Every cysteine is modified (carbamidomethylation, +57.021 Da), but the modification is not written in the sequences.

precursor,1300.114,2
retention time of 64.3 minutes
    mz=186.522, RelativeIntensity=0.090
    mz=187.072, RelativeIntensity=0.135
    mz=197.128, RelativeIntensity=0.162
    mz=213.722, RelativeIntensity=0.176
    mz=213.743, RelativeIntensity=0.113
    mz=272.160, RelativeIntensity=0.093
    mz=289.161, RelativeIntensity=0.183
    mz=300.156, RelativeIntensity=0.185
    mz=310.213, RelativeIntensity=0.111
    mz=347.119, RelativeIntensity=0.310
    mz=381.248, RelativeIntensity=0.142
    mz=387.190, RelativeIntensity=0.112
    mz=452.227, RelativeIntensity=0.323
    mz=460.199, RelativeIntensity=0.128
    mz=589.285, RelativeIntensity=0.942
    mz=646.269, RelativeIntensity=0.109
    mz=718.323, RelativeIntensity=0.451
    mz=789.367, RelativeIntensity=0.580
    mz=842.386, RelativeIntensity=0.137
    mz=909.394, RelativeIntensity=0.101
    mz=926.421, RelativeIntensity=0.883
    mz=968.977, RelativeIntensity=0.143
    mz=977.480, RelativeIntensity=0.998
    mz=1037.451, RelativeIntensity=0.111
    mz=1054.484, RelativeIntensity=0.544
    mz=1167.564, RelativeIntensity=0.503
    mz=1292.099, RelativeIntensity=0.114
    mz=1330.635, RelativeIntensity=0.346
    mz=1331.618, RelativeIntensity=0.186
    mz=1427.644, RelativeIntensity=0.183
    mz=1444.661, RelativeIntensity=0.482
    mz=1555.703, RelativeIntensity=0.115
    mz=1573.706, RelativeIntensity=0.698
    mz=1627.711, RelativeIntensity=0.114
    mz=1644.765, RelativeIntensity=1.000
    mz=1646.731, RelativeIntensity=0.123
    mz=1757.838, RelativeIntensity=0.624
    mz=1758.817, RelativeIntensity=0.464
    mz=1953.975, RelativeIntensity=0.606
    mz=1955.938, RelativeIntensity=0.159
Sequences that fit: {"DALSSGDPVLAENYLQHAEHYNR": "high, 99%"}
Calculated monoisotopic mass: 2598.2099 Da | Matched intensity: 88% | Cleavages seen: 17 of 22 | Protein match: DUF4167 domain-containing protein (HYPDE_41738, N0BIS3) | Residues: 55-77
Peak assignments: 187.072 b2; 197.128 internal PV; 272.160 a3; 289.161 y2; 300.156 b3; 310.213 internal PVL; 347.119 internal SSGD; 381.248 internal PVLA; 387.190 b4; 452.227 y3; 589.285 y4; 646.269 b7; 718.323 y5; 789.367 y6; 842.386 b9; 909.394 y7-NH3; 926.421 y7; 968.977 y16-NH3^2+; 977.480 y16^2+; 1037.451 y8-NH3; 1054.484 y8; 1167.564 y9; 1330.635 y10; 1427.644 y11-NH3; 1444.661 y11; 1555.703 y12-H2O; 1573.706 y12; 1627.711 y13-NH3; 1644.765 y13; 1757.838 y14; 1953.975 y16

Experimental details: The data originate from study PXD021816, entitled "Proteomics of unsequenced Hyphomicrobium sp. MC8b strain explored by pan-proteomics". The sample originates from Hyphomicrobium sp. MC8b. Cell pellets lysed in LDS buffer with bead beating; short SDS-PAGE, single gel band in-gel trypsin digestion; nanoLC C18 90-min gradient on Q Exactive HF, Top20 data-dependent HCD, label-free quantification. Recorded for this sample: strain: MC8b; material: cells; medium: mineral minimal medium; time: exponential phase; genome: PRJEB40967. Proteolysis: trypsin. These spectra were measured on Q Exactive HF.